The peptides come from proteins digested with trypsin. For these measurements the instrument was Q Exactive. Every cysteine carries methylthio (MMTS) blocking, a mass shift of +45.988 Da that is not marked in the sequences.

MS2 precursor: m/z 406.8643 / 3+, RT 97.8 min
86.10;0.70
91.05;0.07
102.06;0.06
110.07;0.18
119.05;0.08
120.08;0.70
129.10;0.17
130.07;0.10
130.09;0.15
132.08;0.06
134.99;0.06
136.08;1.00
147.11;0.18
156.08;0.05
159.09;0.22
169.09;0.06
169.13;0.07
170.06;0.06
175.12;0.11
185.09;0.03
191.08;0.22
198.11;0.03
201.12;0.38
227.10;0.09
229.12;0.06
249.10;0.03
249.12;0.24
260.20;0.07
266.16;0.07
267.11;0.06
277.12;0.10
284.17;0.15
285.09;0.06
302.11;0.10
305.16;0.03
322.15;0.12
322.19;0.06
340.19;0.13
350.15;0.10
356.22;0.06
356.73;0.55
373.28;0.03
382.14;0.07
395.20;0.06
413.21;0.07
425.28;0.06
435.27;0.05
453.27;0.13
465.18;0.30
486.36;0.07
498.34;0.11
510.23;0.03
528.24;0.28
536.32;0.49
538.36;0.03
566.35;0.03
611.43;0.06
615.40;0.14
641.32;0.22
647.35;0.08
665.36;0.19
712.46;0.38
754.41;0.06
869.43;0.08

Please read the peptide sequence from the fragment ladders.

Precursor: m/z 406.8643; charge: 3+; neutral mass: 1217.571 Da.

Take water plus a proton (19.018) as the start and read the y series from the C-terminus:
y1 147.11: +128.09 = K
y2 284.17: +137.06 = H
y3 413.21: +129.04 = E
y4 528.24: +115.03 = D
y5 641.32: +113.08 = L/I
y6 754.41: +113.09 = L/I
y7 869.43: +115.02 = D
Interval from the last y ion to the full peptide (MH+): 349.15 = a gap consistent with W + Y

For the b series, read from the N-terminus and start from a proton (1.007):
b2 350.15: +349.14 = a gap consistent with W + Y
b3 465.18: +115.03 = D

Result: [gap 349.14]DLLDEHK, incomplete where a mass is shown. L stands for leucine or isoleucine, which have the same mass.

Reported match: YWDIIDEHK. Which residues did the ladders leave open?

349.14: YW, 349.143 by calculation
Calculated mass 1217.572 Da; observed 1217.571 Da.

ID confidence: 0.99
Ion assignments: [(147.11, "y1"), (284.17, "y2"), (413.21, "y3"), (528.24, "y4"), (641.32, "y5"), (754.41, "y6"), (869.43, "y7"), (350.15, "b2"), (465.18, "b3"), (129.10, "y1-H2O"), (130.09, "y1-NH3"), (266.16, "y2-H2O"), (395.20, "y3-H2O"), (198.11, "y3-H2O++"), (510.23, "y4-H2O"), (322.15, "a2"), (201.12, "int. DI-CO"), (229.12, "int. DI"), (249.10, "int. EH-H2O"), (267.11, "int. EH"), (302.11, "int. WD"), (382.14, "int. DEH"), (86.10, "L/I immonium"), (102.06, "E immonium"), (110.07, "H immonium"), (136.08, "Y immonium"), (159.09, "W immonium")]